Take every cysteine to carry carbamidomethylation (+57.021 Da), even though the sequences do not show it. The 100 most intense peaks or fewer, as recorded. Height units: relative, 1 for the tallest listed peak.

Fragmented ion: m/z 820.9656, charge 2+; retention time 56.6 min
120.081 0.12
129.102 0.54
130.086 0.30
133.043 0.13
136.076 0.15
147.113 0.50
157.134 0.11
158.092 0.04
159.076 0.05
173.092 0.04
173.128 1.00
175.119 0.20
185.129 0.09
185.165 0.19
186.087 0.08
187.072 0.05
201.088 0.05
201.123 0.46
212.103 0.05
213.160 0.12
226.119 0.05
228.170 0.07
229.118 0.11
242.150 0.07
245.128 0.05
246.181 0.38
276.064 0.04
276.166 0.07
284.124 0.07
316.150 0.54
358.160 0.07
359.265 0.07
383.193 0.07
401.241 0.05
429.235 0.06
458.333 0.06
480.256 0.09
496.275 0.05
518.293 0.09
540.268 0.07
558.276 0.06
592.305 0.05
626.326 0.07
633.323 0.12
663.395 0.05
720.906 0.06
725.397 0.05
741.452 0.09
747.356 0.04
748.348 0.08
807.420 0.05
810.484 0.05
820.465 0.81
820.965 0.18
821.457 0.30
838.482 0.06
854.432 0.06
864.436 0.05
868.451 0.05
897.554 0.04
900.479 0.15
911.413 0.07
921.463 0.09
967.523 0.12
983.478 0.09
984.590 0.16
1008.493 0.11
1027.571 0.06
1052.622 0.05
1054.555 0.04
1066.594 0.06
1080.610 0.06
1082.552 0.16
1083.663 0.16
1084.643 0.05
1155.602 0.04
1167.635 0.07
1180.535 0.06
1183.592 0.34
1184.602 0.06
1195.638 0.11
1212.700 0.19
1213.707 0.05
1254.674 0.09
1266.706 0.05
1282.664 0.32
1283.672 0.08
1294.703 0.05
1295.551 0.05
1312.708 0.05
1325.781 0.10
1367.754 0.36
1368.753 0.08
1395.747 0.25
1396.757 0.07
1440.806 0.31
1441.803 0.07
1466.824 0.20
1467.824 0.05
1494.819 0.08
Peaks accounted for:
147.113 → y(1)
246.181 → y(2)
359.265 → y(3)
458.333 → y(4)
741.452 → y(7)
897.554 → y(8)
984.590 → y(9)
1083.663 → y(10)
1212.700 → y(11)
1325.781 → y(12)
663.395 → y(12)^2
1440.806 → y(13)
720.906 → y(13)^2
201.123 → b(2)
316.150 → b(3)
429.235 → b(4)
558.276 → b(5)
900.479 → b(8)
1054.555 → b(10)
1183.592 → b(11)
592.305 → b(11)^2
1282.664 → b(12)
1395.747 → b(13)
1494.819 → b(14)
129.102 → y(1)-H2O
130.086 → y(1)-NH3
228.170 → y(2)-H2O
540.268 → b(5)-H2O
633.323 → b(12)-NH3^2
173.128 → a(2)
401.241 → a(4)
1155.602 → a(11)
1254.674 → a(12)
1367.754 → a(13)
1466.824 → a(14)
820.965 → p^2
159.076 → internal GE-CO
185.165 → internal VI-CO
187.072 → internal GE
213.160 → internal VI
229.118 → internal DL
284.124 → internal PGE
358.160 → internal DLE
383.193 → internal PGEV
496.275 → internal PGEVI
1184.602 → b(11) iso1
1213.707 → y(11) iso1
1283.672 → b(12) iso1
1368.753 → a(13) iso1
1396.757 → b(13) iso1
1441.803 → y(13) iso1
1467.824 → a(14) iso1
Top candidate: TVDLEVSRPGEVIVK
Confidence: 0.99
Mods: none
Calculated mass: 1639.9145 Da
Precursor mass error: +1.3 ppm
Share of listed intensity explained: 66%
Cleavages seen: 12 of 14
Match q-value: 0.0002
Neutral mass: 1639.917 Da
Order not shown by the fragments: T1-V2, P9-G10

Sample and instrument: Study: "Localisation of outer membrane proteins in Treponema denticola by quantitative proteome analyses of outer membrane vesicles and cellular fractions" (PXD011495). The material is from Treponema denticola ATCC 35405. The sample: strain: ATCC 35405. Protein digestion was performed with trypsin. The mass spectrometer was Q Exactive.